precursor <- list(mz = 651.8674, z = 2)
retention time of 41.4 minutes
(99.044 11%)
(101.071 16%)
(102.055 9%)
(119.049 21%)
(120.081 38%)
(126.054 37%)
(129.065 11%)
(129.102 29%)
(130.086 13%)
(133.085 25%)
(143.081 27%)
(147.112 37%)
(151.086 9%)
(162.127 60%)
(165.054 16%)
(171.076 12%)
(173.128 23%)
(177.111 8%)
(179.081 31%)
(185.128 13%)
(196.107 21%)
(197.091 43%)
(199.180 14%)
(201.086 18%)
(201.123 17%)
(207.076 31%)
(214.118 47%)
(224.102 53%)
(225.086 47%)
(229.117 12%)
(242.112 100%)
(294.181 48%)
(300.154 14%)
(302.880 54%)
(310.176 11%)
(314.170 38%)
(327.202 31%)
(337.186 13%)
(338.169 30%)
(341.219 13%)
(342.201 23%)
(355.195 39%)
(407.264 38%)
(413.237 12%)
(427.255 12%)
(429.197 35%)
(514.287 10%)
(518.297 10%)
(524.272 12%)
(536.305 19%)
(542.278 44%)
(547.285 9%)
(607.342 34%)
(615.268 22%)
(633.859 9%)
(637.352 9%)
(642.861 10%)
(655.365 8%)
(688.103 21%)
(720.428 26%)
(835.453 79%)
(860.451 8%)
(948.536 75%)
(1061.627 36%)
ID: (ac)-QALLDIAELFK
Probability correct: 45%
Competing matches: other, probability 55%
Peak annotations: 147.11 y1+ +K; 294.18 y2+ +F; 407.26 y3+ +L; 536.31 y4+ +E; 607.34 y5+ +A; 720.43 y6+ +I; 835.45 y7+ +D; 948.54 y8+ +L; 1061.63 y9+ +L; 171.08 b1+ +(ac)-Q; 242.11 b2+ +A; 355.20 b3+ +L; 129.10 y1-H2O+; 130.09 y1-NH3+; 518.30 y4-H2O+; 224.10 b2-H2O+; 225.09 b2-NH3+; 337.19 b3-H2O+; 338.17 b3-NH3+; 143.08 a1+; 214.12 a2+; 327.20 a3+; 642.86 p-H2O++; 185.13 internal AL; 201.09 internal AE; 201.12 internal LD-CO; 229.12 internal LD; 300.15 internal DIA; 314.17 internal IAE; 342.20 internal LLD; 413.24 internal ALLD; 427.26 internal IAEL; 429.20 internal DIAE; 101.07 Q immonium; 102.06 E immonium; 120.08 F immonium

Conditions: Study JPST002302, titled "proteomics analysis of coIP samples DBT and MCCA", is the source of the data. The sample was taken from Mus musculus. Recorded for this sample: genotype: wild type; treatment: anti-MCCA antibody pull-down. The proteins underwent trypsin digestion. Fragmentation was carried out by HCD, with Q Exactive as the instrument.